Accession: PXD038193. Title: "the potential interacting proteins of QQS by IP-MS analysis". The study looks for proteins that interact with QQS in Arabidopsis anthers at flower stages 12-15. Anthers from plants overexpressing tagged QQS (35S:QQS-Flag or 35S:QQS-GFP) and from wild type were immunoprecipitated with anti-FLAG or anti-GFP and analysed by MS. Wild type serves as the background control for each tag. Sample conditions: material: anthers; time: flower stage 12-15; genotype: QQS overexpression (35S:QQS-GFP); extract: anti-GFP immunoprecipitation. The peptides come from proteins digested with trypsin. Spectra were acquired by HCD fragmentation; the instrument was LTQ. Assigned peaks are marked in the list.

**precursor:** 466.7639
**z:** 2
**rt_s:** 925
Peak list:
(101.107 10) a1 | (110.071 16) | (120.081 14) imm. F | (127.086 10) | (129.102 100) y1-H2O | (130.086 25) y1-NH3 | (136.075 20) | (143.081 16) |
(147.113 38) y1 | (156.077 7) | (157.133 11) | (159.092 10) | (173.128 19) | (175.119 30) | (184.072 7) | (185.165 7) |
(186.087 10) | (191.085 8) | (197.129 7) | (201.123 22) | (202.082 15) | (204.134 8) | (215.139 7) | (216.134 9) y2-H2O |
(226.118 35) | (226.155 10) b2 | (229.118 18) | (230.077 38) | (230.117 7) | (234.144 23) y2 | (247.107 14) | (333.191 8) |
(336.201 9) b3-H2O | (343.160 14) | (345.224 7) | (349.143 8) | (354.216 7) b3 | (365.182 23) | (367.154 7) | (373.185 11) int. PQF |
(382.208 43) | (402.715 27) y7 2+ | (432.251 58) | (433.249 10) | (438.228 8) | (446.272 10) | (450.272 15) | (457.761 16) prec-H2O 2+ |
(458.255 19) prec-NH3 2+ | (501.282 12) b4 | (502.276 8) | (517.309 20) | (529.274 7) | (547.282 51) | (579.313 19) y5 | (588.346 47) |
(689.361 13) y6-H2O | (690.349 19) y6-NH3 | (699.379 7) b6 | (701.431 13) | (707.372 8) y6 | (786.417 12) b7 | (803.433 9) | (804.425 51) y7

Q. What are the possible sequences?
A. {"KPQFPTSK": "99%"}